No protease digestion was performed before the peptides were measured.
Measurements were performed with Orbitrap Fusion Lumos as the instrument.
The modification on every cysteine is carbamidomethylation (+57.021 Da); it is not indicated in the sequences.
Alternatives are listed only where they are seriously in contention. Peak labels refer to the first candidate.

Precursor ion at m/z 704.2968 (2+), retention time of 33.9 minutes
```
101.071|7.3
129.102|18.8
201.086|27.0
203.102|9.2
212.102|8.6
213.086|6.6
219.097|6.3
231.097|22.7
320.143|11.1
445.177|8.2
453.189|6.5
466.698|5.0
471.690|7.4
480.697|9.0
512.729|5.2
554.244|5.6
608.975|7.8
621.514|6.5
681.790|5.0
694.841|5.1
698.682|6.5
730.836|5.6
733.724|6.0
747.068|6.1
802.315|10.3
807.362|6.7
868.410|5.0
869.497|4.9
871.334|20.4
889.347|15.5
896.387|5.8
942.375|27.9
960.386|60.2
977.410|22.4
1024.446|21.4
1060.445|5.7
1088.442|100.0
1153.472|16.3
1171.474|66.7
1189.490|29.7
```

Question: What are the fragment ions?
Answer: y2 +EA 219.097 | y3 +T 320.143 | b4 453.189 | b7 +FSD 802.315 | b8 +S 889.347 | b8²⁺ 445.177 | b9 +A 960.386 | b9²⁺ 480.697 | b10 +Q 1088.442 | b11 +T 1189.490 | y2-H2O 201.086 | b8-H2O 871.334 | b9-CH4SO 896.387 | b9-H2O 942.375 | b9-H2O²⁺ 471.690 | b10-CH4SO 1024.446 | b11-H2O 1171.474 | a10 1060.445 | TE-CO internal 203.102 | TE-H2O internal 213.086 | TE internal 231.097 | imm. Q 101.071

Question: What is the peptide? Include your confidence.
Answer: M[Oxidation]PAHFSDSAQTEA 99%

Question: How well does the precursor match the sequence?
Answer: A theoretical m/z of 704.2959 puts the error at +1.3 ppm.

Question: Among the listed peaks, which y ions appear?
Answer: y2 and y3.

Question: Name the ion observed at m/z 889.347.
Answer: At m/z 889.347: b8, corresponding to the first 8 residues (MPAHFSDS), charge 1+.

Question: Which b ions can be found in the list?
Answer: b4, b7, b8, b9, b10 and b11.